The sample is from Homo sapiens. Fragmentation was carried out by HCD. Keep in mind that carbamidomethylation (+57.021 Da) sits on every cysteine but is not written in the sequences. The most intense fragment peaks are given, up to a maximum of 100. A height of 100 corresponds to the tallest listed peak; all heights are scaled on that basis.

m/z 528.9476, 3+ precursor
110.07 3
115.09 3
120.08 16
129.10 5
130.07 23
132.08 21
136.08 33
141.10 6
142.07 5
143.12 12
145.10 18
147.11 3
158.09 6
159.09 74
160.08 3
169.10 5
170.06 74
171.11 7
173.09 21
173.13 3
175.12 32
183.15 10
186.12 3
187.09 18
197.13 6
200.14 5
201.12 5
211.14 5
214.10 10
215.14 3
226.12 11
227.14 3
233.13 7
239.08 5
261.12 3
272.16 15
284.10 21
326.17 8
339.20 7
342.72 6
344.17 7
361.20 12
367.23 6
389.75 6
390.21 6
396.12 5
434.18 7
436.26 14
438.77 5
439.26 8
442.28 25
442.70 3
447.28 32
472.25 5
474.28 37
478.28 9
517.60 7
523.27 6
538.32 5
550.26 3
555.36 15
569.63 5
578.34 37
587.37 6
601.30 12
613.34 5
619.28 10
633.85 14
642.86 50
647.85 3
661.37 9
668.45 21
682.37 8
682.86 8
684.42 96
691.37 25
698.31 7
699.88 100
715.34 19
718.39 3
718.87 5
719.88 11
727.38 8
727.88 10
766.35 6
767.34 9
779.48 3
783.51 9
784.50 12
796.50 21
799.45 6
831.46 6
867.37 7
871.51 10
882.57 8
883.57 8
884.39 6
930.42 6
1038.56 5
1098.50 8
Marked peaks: y1+ +R at 175.12, y2+ +W at 361.20, y3+ +L at 474.28, y4+ +I at 587.37, y5+ +P at 684.42, y5++ at 342.72, y6+ +D at 799.45, y7++ +R at 478.28, y9++ +TV at 578.34, y10++ +E at 642.86, y11++ +N at 699.88, y1-NH3+ at 158.09, y2-NH3+ at 344.17, y10-H2O++ at 633.85, y11-NH3++ at 691.37, b2-NH3+ at 284.10, b7-NH3+ at 884.39, b7-NH3++ at 442.70, p-NH3+++ at 523.27, int(TV-CO) at 173.13, int(PI-CO) at 183.15, int(TV) at 201.12, int(PI) at 211.14, int(DPI) at 326.17, int(DPIL) at 439.26, int(TVRD) at 472.25, imm. W at 159.09
Proposed peptides:
1. WNETVRDPILWR, probability 99%
Modified residues: none; Elemental formula: C73H109N21O19; Matched intensity: 44%; Observed mass: 1583.821 Da